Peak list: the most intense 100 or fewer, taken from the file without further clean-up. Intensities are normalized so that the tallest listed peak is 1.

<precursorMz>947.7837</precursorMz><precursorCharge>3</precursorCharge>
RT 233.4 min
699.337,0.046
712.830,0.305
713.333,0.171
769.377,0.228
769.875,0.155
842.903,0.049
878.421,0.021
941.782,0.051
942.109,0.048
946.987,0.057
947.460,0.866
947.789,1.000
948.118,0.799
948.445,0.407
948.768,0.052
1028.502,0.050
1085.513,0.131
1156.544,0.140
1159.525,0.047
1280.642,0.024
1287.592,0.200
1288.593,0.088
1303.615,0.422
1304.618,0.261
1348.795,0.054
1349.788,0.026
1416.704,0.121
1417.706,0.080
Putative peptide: SNRVDVDELMQHLFATTDLESTYR isolated at M+1 - uncertain
Neutral mass: 2840.329 Da (M+1 peak)
Peak identities:
mz,ion
712.830,b12²⁺
713.333,b12²⁺ iso1
769.377,b13²⁺
769.875,b13²⁺ iso1
842.903,b14²⁺
878.421,b15²⁺
941.782,parent-NH3³⁺
942.109,parent-NH3³⁺ iso1
1028.502,b9
1085.513,y9
1156.544,y10
1159.525,b10
1287.592,b11
1288.593,b11 iso1
1303.615,y11
1304.618,y11 iso1
1416.704,y12
1417.706,y12 iso1

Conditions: Sample organism: Pseudomonas putida KT2440. Conditions of this sample: strain: PaW85 (KT2440 isogenic); material: whole cells; genotype: truA deletion; medium: M9 glucose + casamino acids; time: mid-log phase. The digesting enzyme was trypsin. What were the spectra measured on? LTQ Orbitrap XL.